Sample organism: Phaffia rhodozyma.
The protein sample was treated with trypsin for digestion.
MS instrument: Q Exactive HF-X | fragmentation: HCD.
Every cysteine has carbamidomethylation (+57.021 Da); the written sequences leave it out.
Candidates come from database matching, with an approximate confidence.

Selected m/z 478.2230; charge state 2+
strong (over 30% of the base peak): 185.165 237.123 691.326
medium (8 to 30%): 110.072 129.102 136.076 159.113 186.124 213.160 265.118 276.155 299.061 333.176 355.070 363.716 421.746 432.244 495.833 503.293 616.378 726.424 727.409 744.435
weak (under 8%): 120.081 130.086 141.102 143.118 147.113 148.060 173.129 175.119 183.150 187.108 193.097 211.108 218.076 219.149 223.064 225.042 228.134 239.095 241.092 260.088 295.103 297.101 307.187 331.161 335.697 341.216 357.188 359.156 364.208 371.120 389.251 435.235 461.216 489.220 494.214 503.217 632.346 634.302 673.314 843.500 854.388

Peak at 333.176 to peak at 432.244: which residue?
Gap of 99.068 observed, consistent with residue mass 99.068 for valine (V).

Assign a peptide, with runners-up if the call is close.
  TYGSDVGKE (near certain, 99%)

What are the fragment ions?
- a2, 237.12
- y7, 691.33
- immonium Y, 136.08
- y3, 333.18
- y4, 432.24
- y2, 276.16
- b2, 265.12
- internal-GSDV, 359.16
- internal-GSD, 260.09
- y8, 854.39
- y6, 634.30
- y7-18, 673.31
- y1, 148.06